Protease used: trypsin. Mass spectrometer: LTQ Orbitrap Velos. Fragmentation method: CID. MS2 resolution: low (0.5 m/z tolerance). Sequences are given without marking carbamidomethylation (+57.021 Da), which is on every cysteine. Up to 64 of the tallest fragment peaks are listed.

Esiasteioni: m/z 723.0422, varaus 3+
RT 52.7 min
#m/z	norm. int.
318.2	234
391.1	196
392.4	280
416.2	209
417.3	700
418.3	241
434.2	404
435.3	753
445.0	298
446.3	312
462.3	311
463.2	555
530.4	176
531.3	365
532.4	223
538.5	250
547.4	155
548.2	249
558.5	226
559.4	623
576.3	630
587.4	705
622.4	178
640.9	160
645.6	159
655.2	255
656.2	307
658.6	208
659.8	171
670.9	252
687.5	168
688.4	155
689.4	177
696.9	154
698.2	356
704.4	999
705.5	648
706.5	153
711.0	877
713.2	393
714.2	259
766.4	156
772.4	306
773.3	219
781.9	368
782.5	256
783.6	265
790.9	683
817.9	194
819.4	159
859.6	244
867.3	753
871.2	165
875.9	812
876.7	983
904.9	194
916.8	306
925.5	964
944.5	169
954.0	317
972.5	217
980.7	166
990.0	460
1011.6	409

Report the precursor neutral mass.
2166.105 Da = 3 × (m/z − 1.00728).

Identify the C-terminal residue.
Lysine, symbol K.

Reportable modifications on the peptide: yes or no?
No, there is none to report.

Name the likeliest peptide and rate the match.
STNIWIDHLDLSNAGIVGNK
Match confidence: 99%

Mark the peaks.
y3 at 318.2, b4 at 416.2, y4 at 417.3, y4 M+1 at 418.3, y5 at 530.4, y6 at 587.4, b11++ at 655.2, y7 at 658.6, b12-H2O++ at 689.4, y8 at 772.4, y15++ at 783.6, b14++ at 790.9, b15++ at 819.4, y9 at 859.6, b16++ at 875.9, y16++ at 876.7, b17++ at 925.5, b18++ at 954.0, y10 at 972.5, y18++ at 990.0

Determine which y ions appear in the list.
y3, y4, y5, y6, y7, y8, y9, y10, y15, y16 and y18.

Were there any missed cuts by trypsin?
Zero missed sites.